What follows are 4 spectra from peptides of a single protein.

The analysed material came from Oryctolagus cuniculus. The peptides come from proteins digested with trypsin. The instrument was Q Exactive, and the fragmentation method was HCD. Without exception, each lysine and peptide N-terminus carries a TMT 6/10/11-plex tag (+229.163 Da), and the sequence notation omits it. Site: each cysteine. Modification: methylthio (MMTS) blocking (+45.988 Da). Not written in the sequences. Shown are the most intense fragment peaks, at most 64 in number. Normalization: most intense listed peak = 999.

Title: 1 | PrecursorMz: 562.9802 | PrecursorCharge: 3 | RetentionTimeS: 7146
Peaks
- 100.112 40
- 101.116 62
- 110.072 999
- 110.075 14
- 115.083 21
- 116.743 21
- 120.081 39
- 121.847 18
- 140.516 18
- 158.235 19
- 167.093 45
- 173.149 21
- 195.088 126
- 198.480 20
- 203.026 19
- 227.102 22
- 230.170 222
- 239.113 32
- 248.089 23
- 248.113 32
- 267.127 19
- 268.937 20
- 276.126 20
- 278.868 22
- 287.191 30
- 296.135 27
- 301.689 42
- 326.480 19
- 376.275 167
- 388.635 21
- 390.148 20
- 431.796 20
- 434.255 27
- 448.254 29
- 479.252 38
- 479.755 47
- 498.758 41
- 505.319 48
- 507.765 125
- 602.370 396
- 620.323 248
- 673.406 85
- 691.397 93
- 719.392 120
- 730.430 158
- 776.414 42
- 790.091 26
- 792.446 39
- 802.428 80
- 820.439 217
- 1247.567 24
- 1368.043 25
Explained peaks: 376.275 -> y1 | 505.319 -> y2 | 602.370 -> y3 | 301.689 -> y3²⁺ | 673.406 -> y4 | 730.430 -> y5 | 287.191 -> b1 | 434.255 -> b2 | 620.323 -> b4 | 719.392 -> b5 | 820.439 -> b6 | 479.252 -> b7²⁺ | 507.765 -> b8²⁺ | 802.428 -> b6-H2O | 498.758 -> b8-H2O²⁺ | 691.397 -> a5 | 792.446 -> a6 | 167.093 -> HG-CO internal | 195.088 -> HG internal | 227.102 -> PE internal | 239.113 -> TH internal | 296.135 -> THG internal | 110.072 -> Imm-H | 120.081 -> Imm-F | 230.170 -> whole tag
Candidate peptides:
* GFEGVTHGAPEK (0.99)

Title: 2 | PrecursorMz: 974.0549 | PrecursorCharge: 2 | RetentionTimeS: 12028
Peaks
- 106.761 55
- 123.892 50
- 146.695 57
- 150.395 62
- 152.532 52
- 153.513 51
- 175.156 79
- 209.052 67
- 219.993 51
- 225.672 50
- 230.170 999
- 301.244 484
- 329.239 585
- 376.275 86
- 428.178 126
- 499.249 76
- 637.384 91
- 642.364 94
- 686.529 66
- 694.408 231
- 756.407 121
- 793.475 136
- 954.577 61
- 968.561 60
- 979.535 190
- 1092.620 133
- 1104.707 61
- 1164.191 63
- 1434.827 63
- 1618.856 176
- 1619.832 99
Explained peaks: 376.275 -> y1 | 637.384 -> y4 | 694.408 -> y5 | 793.475 -> y6 | 979.535 -> y8 | 1092.620 -> y9 | 1618.856 -> y14 | 329.239 -> b1 | 642.364 -> b4 | 756.407 -> b5 | 968.561 -> b7 | 301.244 -> a1 | 428.178 -> PSEN internal | 230.170 -> whole tag
Candidate peptides:
* VPSENVLGEVGGGFK (0.99)

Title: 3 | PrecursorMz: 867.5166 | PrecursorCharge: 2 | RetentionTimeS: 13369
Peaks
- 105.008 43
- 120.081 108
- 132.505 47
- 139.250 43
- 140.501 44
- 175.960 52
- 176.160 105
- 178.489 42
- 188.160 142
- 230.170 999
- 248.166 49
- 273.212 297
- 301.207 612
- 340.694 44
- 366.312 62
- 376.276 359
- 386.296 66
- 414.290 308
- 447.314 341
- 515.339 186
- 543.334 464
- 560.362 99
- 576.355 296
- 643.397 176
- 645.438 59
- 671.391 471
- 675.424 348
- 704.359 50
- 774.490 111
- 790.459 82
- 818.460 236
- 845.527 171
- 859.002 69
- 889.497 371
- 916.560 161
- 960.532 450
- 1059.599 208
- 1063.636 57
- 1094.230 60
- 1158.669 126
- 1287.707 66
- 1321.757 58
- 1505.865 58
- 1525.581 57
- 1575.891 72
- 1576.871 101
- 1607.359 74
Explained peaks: 376.276 -> y1 | 447.314 -> y2 | 576.355 -> y3 | 675.424 -> y4 | 774.490 -> y5 | 845.527 -> y6 | 916.560 -> y7 | 1063.636 -> y8 | 301.207 -> b1 | 414.290 -> b2 | 543.334 -> b3 | 671.391 -> b4 | 818.460 -> b5 | 889.497 -> b6 | 960.532 -> b7 | 1059.599 -> b8 | 1158.669 -> b9 | 1287.707 -> b10 | 273.212 -> a1 | 386.296 -> a2 | 515.339 -> a3 | 643.397 -> a4 | 790.459 -> a5 | 859.002 -> prec-NH3²⁺ | 120.081 -> Imm-F | 230.170 -> whole tag
Candidate peptides:
* ALEQFAAVVEAK (0.99)

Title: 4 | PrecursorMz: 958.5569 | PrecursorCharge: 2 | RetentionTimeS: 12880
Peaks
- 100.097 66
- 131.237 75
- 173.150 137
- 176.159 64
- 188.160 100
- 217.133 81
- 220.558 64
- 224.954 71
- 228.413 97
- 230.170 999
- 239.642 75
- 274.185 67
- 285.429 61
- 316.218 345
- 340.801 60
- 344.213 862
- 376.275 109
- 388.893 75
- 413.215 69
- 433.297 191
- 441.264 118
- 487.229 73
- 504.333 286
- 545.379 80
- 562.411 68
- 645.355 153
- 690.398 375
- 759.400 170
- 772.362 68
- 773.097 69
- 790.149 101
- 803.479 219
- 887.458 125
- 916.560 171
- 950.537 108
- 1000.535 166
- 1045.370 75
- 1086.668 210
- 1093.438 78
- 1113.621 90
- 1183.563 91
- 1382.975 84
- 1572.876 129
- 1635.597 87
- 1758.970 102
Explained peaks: 376.275 -> y1 | 433.297 -> y2 | 504.333 -> y3 | 690.398 -> y5 | 803.479 -> y6 | 916.560 -> y7 | 1086.668 -> y9 | 1572.876 -> y14 | 344.213 -> b1 | 441.264 -> b2 | 645.355 -> b4 | 759.400 -> b5 | 887.458 -> b7 | 1000.535 -> b8 | 1113.621 -> b9 | 316.218 -> a1 | 487.229 -> PFGNA internal | 230.170 -> whole tag
Candidate peptides:
* NPFGNAGLLIGEAGK (0.99)

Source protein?
Very long-chain specific acyl-CoA dehydrogenase, mitochondrial (ACADVL, G1SS41).

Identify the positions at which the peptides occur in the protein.
GFEGVTHGAPEK (286-297), VPSENVLGEVGGGFK (316-330), NPFGNAGLLIGEAGK (492-506), ALEQFAAVVEAK (538-549).

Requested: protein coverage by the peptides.
The sequence coverage is 54 of 746 residues, equal to 7%.